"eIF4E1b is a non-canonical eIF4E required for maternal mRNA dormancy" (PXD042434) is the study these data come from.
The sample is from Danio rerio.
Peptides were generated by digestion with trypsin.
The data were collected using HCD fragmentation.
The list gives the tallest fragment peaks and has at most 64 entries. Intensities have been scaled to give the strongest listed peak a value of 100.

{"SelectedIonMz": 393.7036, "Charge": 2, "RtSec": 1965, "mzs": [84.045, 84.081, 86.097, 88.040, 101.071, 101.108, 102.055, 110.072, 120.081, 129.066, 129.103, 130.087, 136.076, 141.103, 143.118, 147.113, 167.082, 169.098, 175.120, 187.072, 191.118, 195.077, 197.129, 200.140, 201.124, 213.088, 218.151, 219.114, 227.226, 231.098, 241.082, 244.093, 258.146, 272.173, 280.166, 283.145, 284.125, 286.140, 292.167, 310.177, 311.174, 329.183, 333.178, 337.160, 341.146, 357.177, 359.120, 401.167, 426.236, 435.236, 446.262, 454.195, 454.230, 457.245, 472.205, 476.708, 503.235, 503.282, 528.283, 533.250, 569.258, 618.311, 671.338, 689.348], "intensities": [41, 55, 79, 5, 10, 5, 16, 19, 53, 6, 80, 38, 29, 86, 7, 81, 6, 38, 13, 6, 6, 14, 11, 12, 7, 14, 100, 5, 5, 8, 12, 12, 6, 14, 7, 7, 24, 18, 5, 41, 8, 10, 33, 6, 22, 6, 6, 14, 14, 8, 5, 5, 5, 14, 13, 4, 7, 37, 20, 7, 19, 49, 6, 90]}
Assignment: PADGIDAK
Certainty: high, 99%
Close rivals: n/a
PTMs: none; Formula: C33H55N9O13; Monoisotopic mass: 785.3919 Da; Precursor error: +0.9 ppm; Explained intensity: 67%; Bonds covered: 7 of 7; Protein match: Insulin-like growth factor 2 mRNA-binding protein 3 (igf2bp3, Q9PW80); Protein's organism: Danio rerio; Residues the ladder does not order: none
Assigned peaks:
- 84.081: immonium K-NH3
- 86.097: immonium L/I
- 88.040: immonium D
- 101.108: immonium K
- 129.103: y1-H2O
- 130.087: y1-NH3
- 141.103: a2
- 147.113: y1
- 169.098: b2
- 187.072: internal-AD
- 200.140: y2-H2O
- 201.124: y2-NH3
- 218.151: y2
- 244.093: internal-ADG
- 284.125: b3
- 286.140: internal-DGI
- 333.178: y3
- 341.146: b4
- 357.177: internal-ADGI
- 401.167: internal-DGID
- 426.236: a5
- 446.262: y4
- 454.230: b5
- 503.282: y5
- 569.258: b6
- 618.311: y6
- 671.338: y7-H2O
- 689.348: y7